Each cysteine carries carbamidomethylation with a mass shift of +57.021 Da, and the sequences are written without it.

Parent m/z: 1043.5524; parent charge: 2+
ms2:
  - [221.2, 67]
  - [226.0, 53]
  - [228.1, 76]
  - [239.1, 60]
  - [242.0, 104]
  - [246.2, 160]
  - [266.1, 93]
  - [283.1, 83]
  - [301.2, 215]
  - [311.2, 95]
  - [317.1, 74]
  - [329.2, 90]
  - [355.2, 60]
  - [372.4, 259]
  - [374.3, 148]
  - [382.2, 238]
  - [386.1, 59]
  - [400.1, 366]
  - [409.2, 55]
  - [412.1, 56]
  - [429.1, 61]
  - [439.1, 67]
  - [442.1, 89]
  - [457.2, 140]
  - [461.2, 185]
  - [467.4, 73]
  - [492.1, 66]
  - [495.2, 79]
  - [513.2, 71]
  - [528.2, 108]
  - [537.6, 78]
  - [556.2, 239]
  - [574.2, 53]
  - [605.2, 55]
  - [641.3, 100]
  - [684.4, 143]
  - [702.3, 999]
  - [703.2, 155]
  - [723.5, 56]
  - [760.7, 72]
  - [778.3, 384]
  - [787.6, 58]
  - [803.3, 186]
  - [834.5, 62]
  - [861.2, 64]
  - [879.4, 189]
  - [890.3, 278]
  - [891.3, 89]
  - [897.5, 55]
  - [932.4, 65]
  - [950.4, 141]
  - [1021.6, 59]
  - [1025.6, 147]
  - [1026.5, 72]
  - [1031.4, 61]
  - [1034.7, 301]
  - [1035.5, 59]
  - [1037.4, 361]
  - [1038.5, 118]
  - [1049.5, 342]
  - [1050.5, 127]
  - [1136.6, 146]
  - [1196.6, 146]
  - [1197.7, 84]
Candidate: ATAGVIQHTAVFSTPGSSGAVK
Reliability: confident, 99%
Runners-up: none in contention
Modified residues: none
Error: +2.3 ppm
Share of listed intensity explained: 70%
Backbone bonds with an ion: 16 of 21
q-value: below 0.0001
Protein: Molybdenum cofactor biosynthesis protein B (moaB, O34457)
Neutral mass: 2085.090 Da
Peak assignments:
226.0  b3-H2O
228.1  y2-H2O
246.2  y2
283.1  b4-H2O
301.2  b4
317.1  y3
374.3  y4
382.2  b5-H2O
400.1  b5
461.2  y5
495.2  b6-H2O
513.2  b6
605.2  y7
641.3  b7
702.3  y8
703.2  y8 M+1
723.5  y15++
778.3  b8
787.6  y16++
803.3  y9
879.4  b9
890.3  y10
891.3  y10 M+1
932.4  b10-H2O
950.4  b10
1021.6  a11
1034.7  precursor-H2O++
1037.4  y11
1038.5  y11 M+1
1049.5  b11
1050.5  b11 M+1
1136.6  y12
1196.6  b12
1197.7  b12 M+1

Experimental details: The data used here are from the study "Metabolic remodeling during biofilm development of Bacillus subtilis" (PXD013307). The material is from Bacillus subtilis subsp. subtilis NCIB 3610 = ATCC 6051 = DSM 10. Sample details: strain: NCIB 3610; material: pellicle biofilm cells; time: 28 h. Cleaved with trypsin. How were the ions fragmented? By HCD. Fragment tolerance: 0.5 m/z.